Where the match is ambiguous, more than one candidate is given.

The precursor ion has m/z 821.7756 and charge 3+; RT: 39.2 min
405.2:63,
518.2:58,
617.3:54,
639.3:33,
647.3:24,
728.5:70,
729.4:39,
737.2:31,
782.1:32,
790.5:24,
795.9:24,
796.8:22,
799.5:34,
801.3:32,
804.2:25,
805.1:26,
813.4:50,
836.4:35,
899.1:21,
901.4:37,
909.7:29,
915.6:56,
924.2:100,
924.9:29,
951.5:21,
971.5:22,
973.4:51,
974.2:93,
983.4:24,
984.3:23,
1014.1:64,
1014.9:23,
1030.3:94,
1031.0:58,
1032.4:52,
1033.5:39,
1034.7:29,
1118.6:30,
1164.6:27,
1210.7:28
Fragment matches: 405.2 (y3 +N(+0.98)DR), 518.2 (y4 +L), 617.3 (y5 +V), 901.4 (y8 +GNI), 728.5 (y14++), 1118.6 (y22++), 737.2 (b7), 836.4 (b8 +V), 951.5 (b9 +D), 639.3 (b13++), 782.1 (b16++ +GDI), 924.2 (b19++ +GNI), 973.4 (b20++ +V), 1030.3 (b21++ +L), 801.3 (b17-H2O++)
Ranking: {"VQAEPVLVDGLGVGDIGNIVLN(+0.98)DR": "85%"}
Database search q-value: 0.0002 | Order taken from the database: V1-Q2, A3-L7, L11-V13, G14-I16, G17-I19, N22-R24

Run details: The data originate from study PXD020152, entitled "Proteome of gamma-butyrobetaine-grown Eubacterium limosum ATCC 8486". This sample is of Eubacterium limosum origin. Sample details: strain: ATCC 8486; genome: CP019962.1; material: cells; treatment: gamma-butyrobetaine as growth substrate; dose: 50 mM; medium: defined anaerobic low salt medium. Enzyme used for proteolysis: trypsin. Acquisition was done on Orbitrap Fusion. Fragment m/z values are accurate only to about 0.5.